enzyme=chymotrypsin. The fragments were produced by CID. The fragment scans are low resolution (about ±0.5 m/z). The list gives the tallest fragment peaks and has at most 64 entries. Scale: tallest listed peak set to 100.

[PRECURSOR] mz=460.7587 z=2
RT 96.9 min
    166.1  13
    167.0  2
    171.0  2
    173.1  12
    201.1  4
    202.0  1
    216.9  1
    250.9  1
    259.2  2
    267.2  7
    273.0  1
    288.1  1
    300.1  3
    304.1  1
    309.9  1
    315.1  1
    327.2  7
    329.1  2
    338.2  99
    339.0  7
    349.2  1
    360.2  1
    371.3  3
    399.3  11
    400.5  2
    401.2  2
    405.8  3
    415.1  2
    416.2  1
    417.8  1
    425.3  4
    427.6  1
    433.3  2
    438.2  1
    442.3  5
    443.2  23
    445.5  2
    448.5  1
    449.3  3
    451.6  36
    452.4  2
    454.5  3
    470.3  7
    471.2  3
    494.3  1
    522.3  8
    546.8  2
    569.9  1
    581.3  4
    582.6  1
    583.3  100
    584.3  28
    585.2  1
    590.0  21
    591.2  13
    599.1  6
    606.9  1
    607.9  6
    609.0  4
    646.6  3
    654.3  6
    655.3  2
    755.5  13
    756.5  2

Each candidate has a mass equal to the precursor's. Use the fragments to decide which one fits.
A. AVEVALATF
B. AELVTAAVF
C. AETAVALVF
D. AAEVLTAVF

Candidate A: AVEVALATF. How many b and y ions does each candidate match? 12 for A, 5 for B, 4 for C and 4 for D.

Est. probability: 0.99
Fragment ions: {"y1": 166.1, "y2": 267.2, "b3": 300.1, "y3": 338.2, "a4": 371.3, "b4": 399.3, "b4 isotope": 400.5, "a5": 442.3, "p-H2O++": 451.6, "b5": 470.3, "y5": 522.3, "b6": 583.3, "b6 isotope": 584.3, "b7": 654.3, "b7 isotope": 655.3, "b8": 755.5, "b8 isotope": 756.5}